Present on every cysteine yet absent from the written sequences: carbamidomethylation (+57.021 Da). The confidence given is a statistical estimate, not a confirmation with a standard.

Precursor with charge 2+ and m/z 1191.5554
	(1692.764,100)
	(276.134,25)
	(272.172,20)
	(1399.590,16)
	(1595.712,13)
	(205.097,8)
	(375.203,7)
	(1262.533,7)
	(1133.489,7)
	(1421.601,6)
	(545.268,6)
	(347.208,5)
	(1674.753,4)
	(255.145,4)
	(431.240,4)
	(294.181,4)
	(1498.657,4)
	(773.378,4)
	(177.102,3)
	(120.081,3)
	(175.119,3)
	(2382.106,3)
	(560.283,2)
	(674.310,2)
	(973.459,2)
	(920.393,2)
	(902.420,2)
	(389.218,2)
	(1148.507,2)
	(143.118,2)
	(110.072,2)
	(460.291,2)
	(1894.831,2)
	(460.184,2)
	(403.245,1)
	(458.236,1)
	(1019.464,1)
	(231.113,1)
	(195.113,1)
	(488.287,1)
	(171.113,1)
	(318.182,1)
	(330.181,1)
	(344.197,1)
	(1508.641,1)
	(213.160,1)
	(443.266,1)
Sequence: GFAVLSDPPVHECAEVESGEPR
Match confidence: near certain
Molecular formula: C102H156N28O36S
Bond coverage: 18 of 21
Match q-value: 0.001
Neutral mass: 2381.096 Da
Order not shown by the fragments: G1-F2, S6-D7, G19-E20
Annotation: 1692.76 y15+, 276.13 b3+, 272.17 y2+, 1399.59 y12+, 1595.71 y14+, 205.10 b2+, 375.20 b4+, 1262.53 y11+, 1133.49 y10+, 545.27 y5+, 347.21 a4+, 1674.75 y15-H2O+, 255.15 y2-NH3+, 431.24 internal PPVH, 294.18 internal PPV, 1498.66 y13+, 773.38 y7+, 177.10 a2+, 120.08 imm F, 175.12 y1+, 2382.11 prec+, 560.28 internal PPVHE, 674.31 y6+, 973.46 y9+, 902.42 y8+, 143.12 internal AV-CO, 110.07 imm H, 460.29 a5+, 1894.83 y17+, 460.18 internal CAEV, 458.24 y4+, 195.11 internal PP, 488.29 b5+, 171.11 internal AV, 318.18 internal FAV, 213.16 internal VL

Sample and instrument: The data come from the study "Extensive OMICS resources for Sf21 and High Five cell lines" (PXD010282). Organisms in this study: Spodoptera frugiperda and Trichoplusia ni. The sample: strain: Sf21; material: cells; extract: tryptic peptides, high pH reversed-phase prefractionated; method: MaxQuant Andromeda peak list, HCD FTMS. Peptides were generated by digestion with trypsin. Where isotope peaks gave a fragment's charge, it was converted to its singly charged m/z.